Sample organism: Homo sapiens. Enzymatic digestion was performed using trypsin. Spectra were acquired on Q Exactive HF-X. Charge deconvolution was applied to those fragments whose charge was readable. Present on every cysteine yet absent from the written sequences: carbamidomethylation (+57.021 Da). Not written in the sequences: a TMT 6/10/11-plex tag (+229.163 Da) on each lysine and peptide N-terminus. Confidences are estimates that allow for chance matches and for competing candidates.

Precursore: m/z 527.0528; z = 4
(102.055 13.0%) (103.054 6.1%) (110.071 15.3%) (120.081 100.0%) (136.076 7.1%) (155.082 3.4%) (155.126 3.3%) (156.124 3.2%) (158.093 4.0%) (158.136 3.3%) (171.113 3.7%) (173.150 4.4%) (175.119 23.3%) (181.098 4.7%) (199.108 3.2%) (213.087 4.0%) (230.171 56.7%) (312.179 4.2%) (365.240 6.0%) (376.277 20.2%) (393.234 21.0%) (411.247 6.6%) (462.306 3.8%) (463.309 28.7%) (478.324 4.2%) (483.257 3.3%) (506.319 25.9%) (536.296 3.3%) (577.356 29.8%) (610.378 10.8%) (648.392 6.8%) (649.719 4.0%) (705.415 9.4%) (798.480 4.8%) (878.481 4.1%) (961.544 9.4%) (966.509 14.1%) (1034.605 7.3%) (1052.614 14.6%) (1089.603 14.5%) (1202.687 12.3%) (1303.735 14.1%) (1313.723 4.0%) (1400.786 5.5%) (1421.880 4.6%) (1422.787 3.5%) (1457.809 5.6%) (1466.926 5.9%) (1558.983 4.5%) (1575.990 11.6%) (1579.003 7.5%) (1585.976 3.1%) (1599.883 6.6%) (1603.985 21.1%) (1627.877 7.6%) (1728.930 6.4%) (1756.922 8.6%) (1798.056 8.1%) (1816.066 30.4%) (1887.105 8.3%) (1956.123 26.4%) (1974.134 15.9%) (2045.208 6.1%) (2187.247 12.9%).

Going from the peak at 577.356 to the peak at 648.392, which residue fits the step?
The peaks are 71.036 apart, matching alanine (A) with residue mass 71.037.

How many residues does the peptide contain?
14 amino acid residues.

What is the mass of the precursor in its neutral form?
The neutral mass is 2104.182 Da, from (m/z − 1.00728) × 4.

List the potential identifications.
YLAAGPTIQYHKER - 0.99

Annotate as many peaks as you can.
cleaved tag 230.17, b3 577.36, b2 506.32, y1 175.12, b1 393.23, immonium H 110.07, y6 1089.60, y8 1303.74, immonium E 102.06, y7 1202.69, y5 961.54, b5 705.42, immonium Y 136.08, b4 648.39, y12 1599.88, a1 365.24, y10 1457.81, y9 1400.79, y4 798.48, a2 478.32, y1-NH3 158.09, y6-H2O++ 536.30

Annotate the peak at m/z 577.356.
The m/z 577.356 peak is b3, meaning the first 3 residues (YLA), charge 1+.